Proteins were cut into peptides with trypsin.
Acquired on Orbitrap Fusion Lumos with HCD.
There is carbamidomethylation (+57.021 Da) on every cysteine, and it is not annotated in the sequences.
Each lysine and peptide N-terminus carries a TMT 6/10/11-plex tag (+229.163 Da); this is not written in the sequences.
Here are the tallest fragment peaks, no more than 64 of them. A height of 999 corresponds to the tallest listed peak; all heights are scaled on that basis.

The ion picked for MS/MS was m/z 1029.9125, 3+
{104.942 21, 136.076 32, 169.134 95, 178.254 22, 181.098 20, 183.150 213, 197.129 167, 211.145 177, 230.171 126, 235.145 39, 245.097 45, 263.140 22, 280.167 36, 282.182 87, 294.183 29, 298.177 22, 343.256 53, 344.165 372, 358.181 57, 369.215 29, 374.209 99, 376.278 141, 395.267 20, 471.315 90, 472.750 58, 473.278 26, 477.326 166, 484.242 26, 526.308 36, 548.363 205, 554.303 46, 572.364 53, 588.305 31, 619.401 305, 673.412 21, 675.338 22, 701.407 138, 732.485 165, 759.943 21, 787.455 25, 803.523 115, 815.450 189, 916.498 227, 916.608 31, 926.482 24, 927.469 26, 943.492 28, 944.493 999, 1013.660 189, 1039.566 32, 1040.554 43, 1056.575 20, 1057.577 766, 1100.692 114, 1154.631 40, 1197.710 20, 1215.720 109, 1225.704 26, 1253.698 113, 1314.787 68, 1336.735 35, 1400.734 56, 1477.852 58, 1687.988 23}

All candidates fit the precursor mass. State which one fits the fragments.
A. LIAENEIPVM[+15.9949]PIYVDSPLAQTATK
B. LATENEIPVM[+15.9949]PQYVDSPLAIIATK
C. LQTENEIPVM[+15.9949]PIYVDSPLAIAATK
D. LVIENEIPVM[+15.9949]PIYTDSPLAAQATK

Option: C; peptide: LQTENEIPVM[+15.9949]PIYVDSPLAIAATK.

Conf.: confident
Peak labels: 136.08 [imm Y], 169.13 [internal PV-CO], 183.15 [internal IP-CO], 197.13 [internal PV], 211.15 [internal IP], 230.17 [whole tag], 235.15 [internal YV-CO], 245.10 [internal M[+15.9949]P], 263.14 [internal YV], 280.17 [internal SPL-H2O], 282.18 [internal PLA], 298.18 [internal SPL], 343.26 [b1], 344.17 [internal PVM[+15.9949]], 358.18 [internal M[+15.9949]PI], 369.22 [internal SPLA], 374.21 [internal PIY], 376.28 [y1], 395.27 [internal PLAI], 471.32 [b2], 473.28 [internal PIYV], 477.33 [y2], 548.36 [y3], 554.30 [internal PVM[+15.9949]PI], 572.36 [b3], 588.31 [internal PIYVD], 619.40 [y4], 673.41 [a4], 675.34 [internal PIYVDS], 701.41 [b4], 732.49 [y5], 787.46 [y13-NH3 2+], 803.52 [y6], 815.45 [b5], 916.50 [a6], 916.61 [y7], 926.48 [b6-H2O], 927.47 [b6-NH3], 944.49 [b6], 1013.66 [y8], 1039.57 [b7-H2O], 1040.55 [b7-NH3], 1057.58 [b7], 1100.69 [y9], 1154.63 [b8], 1197.71 [y10-H2O], 1215.72 [y10], 1225.70 [a9], 1253.70 [b9], 1314.79 [y11], 1336.74 [b10-CH4SO], 1400.73 [b10], 1477.85 [y12], 1687.99 [y14]